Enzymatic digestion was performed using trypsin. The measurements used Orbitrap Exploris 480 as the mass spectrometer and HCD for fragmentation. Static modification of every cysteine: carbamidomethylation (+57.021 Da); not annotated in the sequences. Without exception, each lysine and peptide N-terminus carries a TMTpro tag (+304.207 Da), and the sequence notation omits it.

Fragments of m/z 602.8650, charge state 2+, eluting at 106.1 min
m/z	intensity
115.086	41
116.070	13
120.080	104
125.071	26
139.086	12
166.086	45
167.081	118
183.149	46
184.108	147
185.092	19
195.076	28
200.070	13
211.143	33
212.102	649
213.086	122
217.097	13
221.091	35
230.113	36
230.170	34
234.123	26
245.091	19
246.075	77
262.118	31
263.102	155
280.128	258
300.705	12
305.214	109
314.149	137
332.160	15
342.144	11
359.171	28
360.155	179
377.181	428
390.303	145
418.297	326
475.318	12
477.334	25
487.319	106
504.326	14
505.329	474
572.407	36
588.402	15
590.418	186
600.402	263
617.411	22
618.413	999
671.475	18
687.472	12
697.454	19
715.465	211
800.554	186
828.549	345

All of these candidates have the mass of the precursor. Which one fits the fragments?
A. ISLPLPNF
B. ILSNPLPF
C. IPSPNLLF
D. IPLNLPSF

Candidate A: ISLPLPNF.

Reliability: 99%
Assignments:
- y1, 166.086
- y2, 280.128
- y3, 377.181
- b1, 418.297
- b2, 505.329
- b3, 618.413
- b4, 715.465
- b5, 828.549
- y2-H2O, 262.118
- y2-NH3, 263.102
- y3-H2O, 359.171
- y3-NH3, 360.155
- b2-H2O, 487.319
- b3-H2O, 600.402
- b4-H2O, 697.454
- a1, 390.303
- a2, 477.334
- a3, 590.418
- a4, 687.472
- a5, 800.554
- internal LP-CO, 183.149
- internal PN-CO, 184.108
- internal LP, 211.143
- internal PN, 212.102
- Imm-F, 120.080
- cleaved tag, 305.214